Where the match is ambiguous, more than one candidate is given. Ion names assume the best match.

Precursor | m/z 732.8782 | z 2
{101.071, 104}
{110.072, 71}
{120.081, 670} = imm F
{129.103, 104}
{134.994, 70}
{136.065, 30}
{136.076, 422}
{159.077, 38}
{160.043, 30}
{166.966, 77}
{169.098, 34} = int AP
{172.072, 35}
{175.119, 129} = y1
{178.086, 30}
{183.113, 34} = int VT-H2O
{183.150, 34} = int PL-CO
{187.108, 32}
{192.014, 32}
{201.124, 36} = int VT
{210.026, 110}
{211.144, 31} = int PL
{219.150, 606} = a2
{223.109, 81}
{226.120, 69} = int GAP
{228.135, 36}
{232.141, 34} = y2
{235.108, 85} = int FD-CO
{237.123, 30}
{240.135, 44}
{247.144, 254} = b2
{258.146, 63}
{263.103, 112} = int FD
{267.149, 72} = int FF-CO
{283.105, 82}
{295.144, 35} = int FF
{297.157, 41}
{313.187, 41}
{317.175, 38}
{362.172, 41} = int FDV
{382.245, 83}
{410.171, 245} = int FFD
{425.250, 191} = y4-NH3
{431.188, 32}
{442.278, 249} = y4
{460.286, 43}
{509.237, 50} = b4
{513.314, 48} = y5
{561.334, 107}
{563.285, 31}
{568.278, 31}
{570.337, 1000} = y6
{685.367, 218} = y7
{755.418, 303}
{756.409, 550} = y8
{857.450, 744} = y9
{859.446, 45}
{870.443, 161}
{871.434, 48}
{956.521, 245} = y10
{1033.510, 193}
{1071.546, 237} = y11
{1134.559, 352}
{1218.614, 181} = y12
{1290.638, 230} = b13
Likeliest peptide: VFFDVTADGAPLGR
Estimated confidence: confident
Other contenders: none
Cleavages seen: 11 of 13; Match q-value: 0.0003; Precursor neutral mass: 1463.742 Da; Order taken from the database: V1-F2, P11-L12
Likely co-fragmented peptide: YSQGNVSAVGVTYDGHTALTR [z=3] - y4 460.286, y5 561.334, y7 755.418, y8 870.443, y9 1033.510, y10 1134.559

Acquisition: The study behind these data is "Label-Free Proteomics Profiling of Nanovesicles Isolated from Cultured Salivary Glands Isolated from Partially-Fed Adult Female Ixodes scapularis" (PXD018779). The sample is from Ixodes scapularis. Sample conditions: material: salivary gland extracellular vesicles; time: partially fed adult female, 24 hours ex vivo culture; medium: L15C300 vesicle-free medium; extract: sucrose gradient vesicle fraction. The sample was digested using trypsin. Data acquired on Q Exactive HF.